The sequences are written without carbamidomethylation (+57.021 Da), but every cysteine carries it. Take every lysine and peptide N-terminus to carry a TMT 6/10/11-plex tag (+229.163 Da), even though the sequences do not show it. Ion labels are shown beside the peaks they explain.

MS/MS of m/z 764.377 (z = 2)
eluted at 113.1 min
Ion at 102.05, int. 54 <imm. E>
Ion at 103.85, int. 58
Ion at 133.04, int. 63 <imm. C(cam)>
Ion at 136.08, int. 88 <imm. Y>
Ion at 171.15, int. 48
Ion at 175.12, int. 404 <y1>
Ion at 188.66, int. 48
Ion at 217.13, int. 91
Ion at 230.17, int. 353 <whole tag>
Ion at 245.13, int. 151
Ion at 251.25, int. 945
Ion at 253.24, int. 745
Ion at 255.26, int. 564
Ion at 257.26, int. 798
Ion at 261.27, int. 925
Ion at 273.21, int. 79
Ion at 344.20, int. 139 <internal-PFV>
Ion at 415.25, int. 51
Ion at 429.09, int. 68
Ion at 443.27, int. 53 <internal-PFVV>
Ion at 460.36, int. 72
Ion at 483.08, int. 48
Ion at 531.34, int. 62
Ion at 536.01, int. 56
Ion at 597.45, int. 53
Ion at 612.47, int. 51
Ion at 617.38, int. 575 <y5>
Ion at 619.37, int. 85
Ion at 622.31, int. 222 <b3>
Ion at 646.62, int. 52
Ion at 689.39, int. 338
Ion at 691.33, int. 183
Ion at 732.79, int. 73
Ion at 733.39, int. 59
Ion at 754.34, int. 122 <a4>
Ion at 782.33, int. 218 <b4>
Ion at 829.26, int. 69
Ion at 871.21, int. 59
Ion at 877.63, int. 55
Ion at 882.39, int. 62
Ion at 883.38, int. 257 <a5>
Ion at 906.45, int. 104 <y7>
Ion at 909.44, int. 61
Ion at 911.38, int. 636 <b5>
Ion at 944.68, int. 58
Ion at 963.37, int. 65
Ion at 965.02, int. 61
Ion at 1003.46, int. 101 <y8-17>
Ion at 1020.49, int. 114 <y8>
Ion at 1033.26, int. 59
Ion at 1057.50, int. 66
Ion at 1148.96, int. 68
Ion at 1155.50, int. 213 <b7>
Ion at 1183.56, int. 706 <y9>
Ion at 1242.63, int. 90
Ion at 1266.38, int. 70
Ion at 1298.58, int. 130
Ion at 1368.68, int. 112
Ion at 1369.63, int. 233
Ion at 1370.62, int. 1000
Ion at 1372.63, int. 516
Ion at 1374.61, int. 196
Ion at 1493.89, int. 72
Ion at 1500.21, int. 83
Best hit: DYNCEPFVVR, almost certain
Elemental formula: C65[13C]4H103N16[15N]O20S; Intensity explained: 33%; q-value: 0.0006; Measured neutral mass: 1526.739 Da; Order taken from the database: P6-F7

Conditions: The specimen is from Mytilus galloprovincialis. Recorded for this sample: run type: fraction series; material: gills; mixed conditions: control, solvent control (acetone) and TDCPP 10 µg/L at 7 and 28 days; extract: high pH reversed-phase peptide fraction; fraction: fraction 3. Cleaved with trypsin. Tandem mass spectra were obtained on LTQ Orbitrap Elite.